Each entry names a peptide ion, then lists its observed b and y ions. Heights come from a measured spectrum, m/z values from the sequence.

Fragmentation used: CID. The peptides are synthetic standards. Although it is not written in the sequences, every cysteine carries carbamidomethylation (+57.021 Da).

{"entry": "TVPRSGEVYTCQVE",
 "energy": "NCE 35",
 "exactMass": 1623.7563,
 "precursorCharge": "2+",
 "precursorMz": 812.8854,
 "mz": [375.187, 454.277, 535.218, 598.331, 625.795, 636.266, 689.825, 712.827, 727.373, 739.359, 799.329, 826.442, 898.398, 989.505, 1090.553, 1171.494, 1250.583, 1378.642, 1424.647],
 "int": [20, 20, 40, 10, 30, 80, 150, 1000, 60, 500, 90, 170, 30, 170, 70, 10, 40, 40, 80],
 "label": ["y3", "b4", "y4", "b6", "b11^2", "y5", "b12^2", "y12^2", "b7", "b13^2", "y6", "b8", "y7", "b9", "b10", "y10", "b11", "b12", "y12"]}

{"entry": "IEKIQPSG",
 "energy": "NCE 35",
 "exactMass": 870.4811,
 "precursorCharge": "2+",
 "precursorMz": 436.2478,
 "mz": [163.071, 242.660, 243.134, 260.124, 355.216, 371.229, 388.183, 398.732, 484.313, 501.267, 612.372, 629.362, 709.424, 758.404],
 "int": [40, 70, 420, 890, 70, 90, 70, 810, 120, 60, 780, 1000, 20, 280],
 "label": ["y2", "b4^2", "b2", "y3", "b6^2", "b3", "y4", "b7^2", "b4", "y5", "b5", "y6", "b6", "y7"]}

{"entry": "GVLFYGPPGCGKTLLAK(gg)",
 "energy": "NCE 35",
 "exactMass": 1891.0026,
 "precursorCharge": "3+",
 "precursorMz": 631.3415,
 "mz": [261.156, 270.181, 332.193, 417.250, 445.277, 531.292, 558.361, 579.819, 580.313, 637.334, 656.856, 659.409, 667.832, 724.374, 738.387, 780.916, 811.922, 816.434, 844.525, 868.464, 1158.630],
 "int": [140, 170, 80, 160, 50, 10, 20, 580, 500, 30, 780, 20, 10, 20, 1000, 30, 420, 50, 10, 410, 10],
 "label": ["y1", "b3", "y2", "b4", "y3", "y9^2", "y4", "y10^2", "b5", "b6", "y12^2", "y5", "b13^2", "b14^2", "y13^2", "b15^2", "y14^2", "b16^2", "y7", "y15^2", "y10"]}

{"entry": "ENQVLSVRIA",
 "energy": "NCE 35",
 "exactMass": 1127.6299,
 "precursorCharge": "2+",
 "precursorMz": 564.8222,
 "mz": [203.139, 244.093, 359.240, 372.151, 443.279, 458.309, 463.756, 471.220, 500.301, 520.298, 545.341, 584.304, 658.425, 671.336, 757.493, 770.404, 885.552, 926.505],
 "int": [76, 30, 606, 91, 61, 288, 182, 227, 30, 485, 1000, 167, 758, 61, 197, 76, 61, 151],
 "label": ["y2", "b2", "y3", "b3", "y8^2", "y4", "b8^2", "b4", "y9^2", "b9^2", "y5", "b5", "y6", "b6", "y7", "b7", "y8", "b8"]}

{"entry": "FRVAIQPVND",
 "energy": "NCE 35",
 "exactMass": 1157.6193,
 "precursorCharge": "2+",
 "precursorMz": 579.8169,
 "mz": [248.088, 304.177, 406.742, 444.209, 456.277, 474.282, 513.298, 572.267, 587.366, 685.352, 715.425, 756.389, 855.457, 911.546],
 "int": [170, 30, 20, 870, 80, 50, 380, 220, 230, 20, 1000, 10, 40, 350],
 "label": ["y2", "b2", "b7^2", "y4", "b8^2", "b4", "b9^2", "y5", "b5", "y6", "b6", "y7", "y8", "b8"]}

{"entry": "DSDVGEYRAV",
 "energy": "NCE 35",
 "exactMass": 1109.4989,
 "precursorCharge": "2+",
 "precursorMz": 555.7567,
 "mz": [189.123, 203.066, 318.093, 319.169, 345.224, 347.680, 397.214, 417.162, 454.727, 461.699, 474.183, 497.217, 498.243, 508.288, 603.226, 637.330, 694.352, 766.289, 793.420, 908.447, 922.390, 993.427],
 "int": [40, 20, 250, 40, 80, 20, 30, 340, 110, 100, 90, 350, 230, 290, 150, 130, 1000, 100, 110, 70, 130, 60],
 "label": ["y2", "b2", "b3", "y5^2", "y3", "y6^2", "y7^2", "b4", "y8^2", "b8^2", "b5", "b9^2", "y9^2", "y4", "b6", "y5", "y6", "b7", "y7", "y8", "b8", "b9"]}

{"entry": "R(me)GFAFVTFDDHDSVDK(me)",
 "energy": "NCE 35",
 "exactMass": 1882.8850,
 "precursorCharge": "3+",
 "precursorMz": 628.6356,
 "mz": [276.155, 346.698, 357.674, 375.224, 397.221, 415.188, 446.251, 462.256, 472.701, 528.269, 546.236, 577.283, 585.783, 593.319, 596.759, 646.294, 654.312, 692.388, 711.826, 714.342, 719.828, 755.346, 793.436, 804.876, 829.369, 857.391, 862.389, 940.504, 944.396, 1055.531, 1091.464, 1170.558, 1192.512],
 "int": [50, 20, 240, 40, 140, 290, 100, 280, 150, 20, 330, 280, 10, 460, 240, 40, 120, 550, 440, 150, 10, 100, 310, 60, 180, 40, 1000, 50, 300, 170, 180, 130, 120],
 "label": ["y2", "b6^2", "y6^2", "y3", "b7^2", "y7^2", "b4", "y4", "y8^2", "b9^2", "y9^2", "y5", "b10^2", "b5", "y10^2", "y11^2", "b11^2", "b6", "b12^2", "y6", "y12^2", "y13^2", "b7", "b14^2", "y7", "y15^2", "b15^2", "b8", "y8", "b9", "y9", "b10", "y10"]}

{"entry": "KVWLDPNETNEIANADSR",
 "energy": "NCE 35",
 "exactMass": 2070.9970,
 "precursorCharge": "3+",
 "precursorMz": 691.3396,
 "mz": [228.171, 262.151, 373.693, 377.178, 414.250, 427.232, 438.215, 448.215, 491.753, 495.236, 527.334, 542.277, 545.760, 562.258, 599.299, 610.281, 633.295, 642.361, 663.820, 667.303, 715.829, 720.362, 739.414, 746.379, 755.880, 773.342, 812.902, 829.884, 848.420, 853.457, 875.422, 905.934, 922.924, 949.450, 972.458, 982.499, 989.465, 1083.547, 1090.512, 1197.590, 1326.632],
 "int": [10, 100, 40, 100, 30, 10, 30, 100, 40, 20, 170, 80, 40, 410, 90, 40, 1000, 170, 450, 60, 170, 830, 20, 400, 510, 130, 150, 30, 180, 30, 110, 220, 80, 70, 80, 50, 70, 60, 10, 10, 50],
 "label": ["b2", "y2", "y7^2", "y3", "b3", "b7^2", "y8^2", "y4", "b8^2", "y9^2", "b4", "b9^2", "y10^2", "y5", "b10^2", "y11^2", "y6", "b5", "b11^2", "y12^2", "y13^2", "b12^2", "b6", "y7", "b13^2", "y14^2", "b14^2", "y15^2", "b15^2", "b7", "y8", "b16^2", "y16^2", "b17^2", "y17^2", "b8", "y9", "b9", "y10", "b10", "b11"]}

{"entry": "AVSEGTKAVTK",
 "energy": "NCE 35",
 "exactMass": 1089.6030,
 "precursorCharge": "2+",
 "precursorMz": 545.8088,
 "mz": [171.113, 248.160, 258.145, 347.229, 352.719, 372.698, 417.240, 418.266, 444.209, 460.756, 472.756, 510.290, 647.409, 673.352, 704.430, 744.389, 833.473, 843.457, 920.505, 944.505],
 "int": [50, 60, 30, 30, 30, 40, 110, 90, 30, 1000, 50, 100, 50, 40, 210, 60, 70, 140, 310, 110],
 "label": ["b2", "y2", "b3", "y3", "y7^2", "b8^2", "y8^2", "y4", "b5", "y9^2", "b10^2", "y10^2", "y6", "b7", "y7", "b8", "y8", "b9", "y9", "b10"]}

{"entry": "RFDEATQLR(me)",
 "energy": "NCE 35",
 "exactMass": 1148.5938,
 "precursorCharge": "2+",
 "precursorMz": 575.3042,
 "mz": [189.135, 302.219, 304.177, 360.669, 419.204, 430.277, 497.254, 531.325, 548.246, 602.362, 619.283, 720.331, 731.405, 846.432, 848.390, 961.474, 993.500],
 "int": [190, 70, 80, 50, 890, 50, 10, 120, 300, 350, 100, 80, 1000, 200, 360, 470, 230],
 "label": ["y1", "y2", "b2", "b6^2", "b3", "y3", "y8^2", "y4", "b4", "y5", "b5", "b6", "y6", "y7", "b7", "b8", "y8"]}

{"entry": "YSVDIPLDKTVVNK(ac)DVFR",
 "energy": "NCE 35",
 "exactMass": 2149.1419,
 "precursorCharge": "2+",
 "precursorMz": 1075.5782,
 "mz": [421.256, 465.198, 536.283, 560.311, 578.282, 624.359, 675.335, 681.872, 706.388, 738.414, 786.941, 788.419, 820.431, 843.483, 900.996, 903.446, 914.988, 919.500, 950.531, 994.047, 1018.568, 1031.541, 1119.616, 1132.589, 1231.657, 1247.711, 1330.725, 1362.738, 1444.768, 1475.822, 1572.874, 1614.874, 1685.958, 1729.901, 1800.985, 1976.037],
 "int": [80, 90, 40, 50, 50, 30, 10, 30, 50, 10, 660, 30, 190, 590, 90, 30, 10, 270, 40, 30, 190, 40, 310, 40, 50, 330, 60, 120, 10, 50, 1000, 10, 20, 60, 10, 10],
 "label": ["y3", "b4", "y4", "y9^2", "b5", "y10^2", "b6", "y11^2", "y5", "y12^2", "y13^2", "b7", "y6", "y14^2", "y15^2", "b8", "b16^2", "y7", "y16^2", "y17^2", "y8", "b9", "y9", "b10", "b11", "y10", "b12", "y11", "b13", "y12", "y13", "b14", "y14", "b15", "y15", "b17"]}

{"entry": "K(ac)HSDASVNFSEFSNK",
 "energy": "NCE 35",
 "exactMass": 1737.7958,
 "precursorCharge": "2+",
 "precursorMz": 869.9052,
 "mz": [261.156, 308.172, 348.188, 384.188, 395.204, 429.703, 441.209, 486.725, 495.256, 510.231, 514.743, 536.259, 558.259, 581.268, 615.293, 624.299, 668.300, 672.807, 696.315, 711.331, 716.323, 739.831, 767.368, 784.852, 796.852, 858.399, 881.411, 972.442, 1028.480, 1071.510, 1115.512, 1158.543, 1229.580, 1244.554, 1344.607, 1391.623, 1431.639, 1478.655, 1592.698],
 "int": [30, 690, 150, 40, 90, 30, 10, 40, 240, 230, 40, 30, 20, 270, 70, 130, 230, 70, 70, 340, 70, 140, 350, 280, 160, 290, 100, 420, 270, 260, 100, 440, 420, 290, 300, 190, 1000, 70, 60],
 "label": ["y2", "b2", "y3", "b7^2", "b3", "y7^2", "b8^2", "y8^2", "y4", "b4", "b9^2", "y9^2", "b10^2", "b5", "y11^2", "y5", "b6", "y12^2", "b12^2", "y6", "y13^2", "b13^2", "b7", "y14^2", "b14^2", "y7", "b8", "y8", "b9", "y9", "b10", "y10", "y11", "b11", "y12", "b12", "y13", "b13", "b14"]}

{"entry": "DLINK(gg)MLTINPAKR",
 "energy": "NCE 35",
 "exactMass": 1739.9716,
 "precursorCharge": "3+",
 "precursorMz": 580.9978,
 "mz": [229.118, 236.156, 293.177, 342.202, 349.695, 400.243, 456.245, 471.304, 522.281, 585.347, 643.374, 698.383, 700.396, 719.890, 756.938, 799.478, 813.480, 829.424, 912.562, 942.508, 1043.603],
 "int": [90, 10, 20, 20, 20, 50, 30, 110, 90, 20, 90, 50, 420, 20, 1000, 40, 40, 10, 10, 10, 20],
 "label": ["b2", "y4^2", "y5^2", "b3", "b5^2", "y7^2", "b4", "y4", "b8^2", "y5", "y10^2", "b5", "y11^2", "b12^2", "y12^2", "y7", "y13^2", "b6", "y8", "b7", "y9"]}

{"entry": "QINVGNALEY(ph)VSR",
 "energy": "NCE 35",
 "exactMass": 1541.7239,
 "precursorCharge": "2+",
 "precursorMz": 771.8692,
 "mz": [242.150, 262.151, 356.193, 361.219, 455.261, 512.283, 544.742, 594.276, 604.249, 626.326, 651.298, 697.363, 707.840, 733.292, 810.447, 846.376, 917.413, 939.489, 1031.456, 1088.477, 1182.519, 1187.546, 1281.588, 1301.589, 1368.620],
 "int": [20, 70, 50, 60, 90, 20, 10, 140, 210, 20, 240, 40, 40, 220, 40, 280, 180, 30, 170, 1000, 20, 110, 30, 160, 10],
 "label": ["b2", "y2", "b3", "y3", "b4", "b5", "y9^2", "y10^2", "y4", "b6", "y11^2", "b7", "y12^2", "y5", "b8", "y6", "y7", "b9", "y8", "y9", "b10", "y10", "b11", "y11", "b12"]}